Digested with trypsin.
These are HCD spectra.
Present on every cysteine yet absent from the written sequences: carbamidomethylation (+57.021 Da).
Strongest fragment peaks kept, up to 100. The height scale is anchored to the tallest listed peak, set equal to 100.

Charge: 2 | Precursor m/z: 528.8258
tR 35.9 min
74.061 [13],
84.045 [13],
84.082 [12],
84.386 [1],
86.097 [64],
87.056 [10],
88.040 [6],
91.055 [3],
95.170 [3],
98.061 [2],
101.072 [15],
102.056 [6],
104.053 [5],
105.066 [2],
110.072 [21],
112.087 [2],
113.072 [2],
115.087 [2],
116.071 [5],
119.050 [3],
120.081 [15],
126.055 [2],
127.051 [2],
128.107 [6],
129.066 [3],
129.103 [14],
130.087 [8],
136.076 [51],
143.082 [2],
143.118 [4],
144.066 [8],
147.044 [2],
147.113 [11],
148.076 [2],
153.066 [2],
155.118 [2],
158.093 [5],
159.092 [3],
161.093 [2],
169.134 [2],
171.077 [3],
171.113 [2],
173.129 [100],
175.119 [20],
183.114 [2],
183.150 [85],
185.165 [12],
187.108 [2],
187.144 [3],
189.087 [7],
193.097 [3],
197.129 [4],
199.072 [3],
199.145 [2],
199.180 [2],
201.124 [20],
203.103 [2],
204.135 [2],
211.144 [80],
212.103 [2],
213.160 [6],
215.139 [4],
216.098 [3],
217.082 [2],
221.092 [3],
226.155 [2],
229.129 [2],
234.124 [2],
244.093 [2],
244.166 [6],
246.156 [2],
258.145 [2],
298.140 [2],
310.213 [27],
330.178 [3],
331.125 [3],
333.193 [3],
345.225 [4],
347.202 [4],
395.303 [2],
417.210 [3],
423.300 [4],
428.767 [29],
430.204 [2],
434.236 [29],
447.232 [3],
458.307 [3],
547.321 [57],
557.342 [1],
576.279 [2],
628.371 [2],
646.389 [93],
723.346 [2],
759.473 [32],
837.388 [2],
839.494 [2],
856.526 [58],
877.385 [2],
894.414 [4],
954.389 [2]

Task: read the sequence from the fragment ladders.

In neutral form, the 2+ precursor at m/z 528.8258 has a mass of 1055.637 Da.

The y ladder begins at 19.018 (water plus a proton) and is read from the C-terminus:
y1 175.119: +156.101 = R
y2 246.156: +71.037 = A
y3 347.202: +101.046 = T
y4 434.236: +87.034 = S
y5 547.321: +113.085 = L/I
y6 646.389: +99.068 = V
y7 759.473: +113.084 = L/I
y8 856.526: +97.053 = P
Whole peptide (MH+) minus the last y ion: 200.12 = a gap that could be L/I + S, or T + V

These steps get as far as {200.12}PLVLSTAR, leaving the gaps open. L stands for leucine or isoleucine, which have the same mass.

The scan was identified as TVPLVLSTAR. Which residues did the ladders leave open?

Gap 200.12 -> TV (200.116)
The peptide's calculated mass is 1055.634 Da.

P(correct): 0.99
Fragment matches: 74.061 = a(1), 86.097 = immonium L/I, 112.087 = immonium R-NH3, 158.093 = y(1)-NH3, 161.093 = internal ST-CO, 169.134 = internal VP-CO, 171.077 = internal ST-H2O, 173.129 = a(2), 175.119 = y(1), 183.114 = b(2)-H2O, 183.150 = internal PL-CO, 185.165 = internal LV-CO, 189.087 = internal ST, 197.129 = internal VP, 201.124 = b(2), 211.144 = internal PL, 213.160 = internal LV, 229.129 = y(2)-NH3, 246.156 = y(2), 310.213 = internal VPL, 330.178 = y(3)-NH3, 347.202 = y(3), 417.210 = y(4)-NH3, 423.300 = internal PLVL, 428.767 = y(8)^2+, 434.236 = y(4), 547.321 = y(5), 646.389 = y(6), 759.473 = y(7), 839.494 = y(8)-NH3, 856.526 = y(8)